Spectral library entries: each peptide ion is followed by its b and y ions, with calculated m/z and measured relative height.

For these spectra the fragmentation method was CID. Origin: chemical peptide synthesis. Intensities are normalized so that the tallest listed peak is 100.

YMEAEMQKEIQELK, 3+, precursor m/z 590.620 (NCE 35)
195.12 = 1 [y3^2+]; 259.15 = 1 [y4^2+]; 260.20 = 1 [y2]
295.11 = 6 [b2]; 380.22 = 1 [y6^2+]; 389.24 = 1 [y3]
424.15 = 2 [b3]; 444.26 = 1 [y7^2+]; 495.19 = 1 [b4]
506.22 = 1 [b8^2+]; 508.29 = 1 [y8^2+]; 517.30 = 1 [y4]
570.74 = 1 [b9^2+]; 573.81 = 3 [y9^2+]; 624.23 = 1 [b5]
627.28 = 1 [b10^2+]; 630.38 = 1 [y5]; 638.33 = 3 [y10^2+]
673.85 = 14 [y11^2+]; 691.31 = 1 [b11^2+]; 738.37 = 100 [y12^2+]
755.83 = 1 [b12^2+]; 759.42 = 1 [y6]; 803.89 = 17 [y13^2+]
812.37 = 1 [b13^2+]; 883.33 = 1 [b7]; 887.52 = 1 [y7]
1011.43 = 1 [b8]; 1015.58 = 1 [y8]; 1140.47 = 1 [b9]
1146.62 = 1 [y9]; 1253.55 = 1 [b10]; 1275.66 = 1 [y10]
1381.61 = 1 [b11]; 1475.74 = 1 [y12]; 1510.66 = 1 [b12]

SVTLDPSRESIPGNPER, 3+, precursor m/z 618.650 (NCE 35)
175.12 = 1 [y1]; 187.11 = 1 [b2]; 201.11 = 1 [y3^2+]
258.13 = 1 [y4^2+]; 286.64 = 1 [y5^2+]; 288.16 = 1 [b3]
304.16 = 1 [y2]; 335.17 = 43 [y6^2+]; 391.71 = 1 [y7^2+]
401.21 = 4 [y3]; 401.24 = 4 [b4]; 428.73 = 1 [b8^2+]
435.23 = 1 [y8^2+]; 493.25 = 1 [b9^2+]; 515.26 = 2 [y4]
516.27 = 3 [b5]; 536.77 = 6 [b10^2+]; 572.28 = 6 [y5]
593.31 = 63 [b11^2+]; 613.32 = 1 [b6]; 621.32 = 1 [y11^2+]
641.84 = 3 [b12^2+]; 669.33 = 100 [y6]; 670.35 = 28 [b13^2+]
700.35 = 1 [b7]; 727.36 = 8 [y13^2+]; 727.37 = 8 [b14^2+]
775.89 = 1 [b15^2+]; 782.42 = 1 [y7]; 783.90 = 4 [y14^2+]
834.42 = 21 [y15^2+]; 840.42 = 1 [b16^2+]; 856.45 = 1 [b8]
869.45 = 1 [y8]; 883.96 = 1 [y16^2+]; 985.49 = 1 [b9]
998.49 = 1 [y9]; 1072.53 = 4 [b10]; 1185.61 = 18 [b11]

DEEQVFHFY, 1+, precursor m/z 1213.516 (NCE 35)
374.12 = 1 [b3]; 466.21 = 19 [y3]; 502.18 = 2 [b4]
601.25 = 6 [b5]; 613.28 = 15 [y4]; 712.35 = 5 [y5]
748.31 = 9 [b6]; 840.40 = 8 [y6]; 885.37 = 64 [b7]
969.45 = 9 [y7]; 1032.44 = 100 [b8]; 1098.49 = 23 [y8]

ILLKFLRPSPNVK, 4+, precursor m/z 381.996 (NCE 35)
147.11 = 1 [y1]; 227.18 = 5 [b2]; 229.14 = 1 [y4^2+]
234.68 = 1 [b4^2+]; 246.18 = 1 [y2]; 295.54 = 1 [b7^3+]
304.19 = 1 [y8^3+]; 308.22 = 1 [b5^2+]; 321.18 = 1 [y6^2+]
327.89 = 1 [b8^3+]; 340.26 = 1 [b3]; 353.21 = 6 [y9^3+]
356.90 = 1 [b9^3+]; 360.22 = 1 [y3]; 389.25 = 1 [b10^3+]
395.91 = 2 [y10^3+]; 399.24 = 1 [y7^2+]; 433.60 = 79 [y11^3+]
442.81 = 1 [b7^2+]; 455.78 = 4 [y8^2+]; 457.28 = 1 [y4]
460.29 = 1 [b12^3+]; 468.35 = 1 [b4]; 471.30 = 100 [y12^3+]
491.33 = 1 [b8^2+]; 529.31 = 11 [y9^2+]; 534.85 = 3 [b9^2+]
544.31 = 1 [y5]; 583.38 = 1 [b10^2+]; 593.36 = 6 [y10^2+]
615.42 = 1 [b5]; 640.40 = 3 [b11^2+]; 641.36 = 1 [y6]
649.90 = 1 [y11^2+]; 728.51 = 1 [b6]